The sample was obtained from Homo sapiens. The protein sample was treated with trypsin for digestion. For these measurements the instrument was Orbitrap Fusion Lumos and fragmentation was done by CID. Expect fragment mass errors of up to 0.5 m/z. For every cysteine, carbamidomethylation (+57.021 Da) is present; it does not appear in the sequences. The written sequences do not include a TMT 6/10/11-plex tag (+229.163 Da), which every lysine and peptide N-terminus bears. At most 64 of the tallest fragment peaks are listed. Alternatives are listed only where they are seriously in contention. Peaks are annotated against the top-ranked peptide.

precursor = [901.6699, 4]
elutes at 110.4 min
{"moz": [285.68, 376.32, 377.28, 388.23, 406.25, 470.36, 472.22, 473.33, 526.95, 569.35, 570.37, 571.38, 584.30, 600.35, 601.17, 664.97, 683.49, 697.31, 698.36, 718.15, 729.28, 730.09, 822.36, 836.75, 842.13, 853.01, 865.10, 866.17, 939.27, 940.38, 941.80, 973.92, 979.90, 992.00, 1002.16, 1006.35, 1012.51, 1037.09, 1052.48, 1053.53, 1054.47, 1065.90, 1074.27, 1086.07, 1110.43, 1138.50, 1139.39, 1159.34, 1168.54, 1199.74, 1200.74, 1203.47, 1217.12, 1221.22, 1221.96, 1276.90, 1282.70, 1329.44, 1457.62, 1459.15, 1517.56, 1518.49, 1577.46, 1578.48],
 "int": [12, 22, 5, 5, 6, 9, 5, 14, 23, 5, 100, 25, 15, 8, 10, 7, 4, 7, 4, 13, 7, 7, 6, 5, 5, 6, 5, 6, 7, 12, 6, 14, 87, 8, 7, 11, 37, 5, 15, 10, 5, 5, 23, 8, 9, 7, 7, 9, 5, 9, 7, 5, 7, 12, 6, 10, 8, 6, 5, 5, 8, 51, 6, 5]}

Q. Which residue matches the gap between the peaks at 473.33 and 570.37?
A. The gap comes to 97.04. The residue that fits is proline (P), residue mass 97.05.

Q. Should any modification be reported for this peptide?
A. Yes, the peptide has phosphorylation on S14.

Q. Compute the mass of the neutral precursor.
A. With 1.00728 as the proton mass, (m/z − 1.00728) × 4 = 3602.650 Da.

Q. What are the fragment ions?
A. 376.32 y1 | 473.33 y2 | 570.37 y3 | 285.68 y3++ | 683.49 y4 | 718.15 y10++ | 1074.27 y16++ | 1138.50 y17++ | 1203.47 y18++ | 1276.90 y19++ | 388.23 b2 | 584.30 b4 | 697.31 b5 | 470.36 b7++ | 1052.48 b8 | 526.95 b8++ | 1199.74 b9 | 822.36 b13++ | 1159.34 b18++ | 1110.43 b18-H3PO4++ | 1517.56 b24++ or b25-H3PO4++ | 377.28 y1 isotope | 571.38 y3 isotope | 1053.53 b8 isotope | 1200.74 b9 isotope

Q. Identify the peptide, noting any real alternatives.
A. SAPVLNQIFEEGES[+79.9663]DDEFDMDENLPPK
ID confidence: very high, 99%

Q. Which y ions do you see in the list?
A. y1, y2, y3, y4, y10, y16, y17, y18 and y19.

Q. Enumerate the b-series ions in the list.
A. b2, b4, b5, b7, b8, b9, b13 and b18.

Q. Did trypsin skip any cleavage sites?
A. None present.

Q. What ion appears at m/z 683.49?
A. m/z 683.49 = y4; the last 4 residues (LPPK), charge 1+.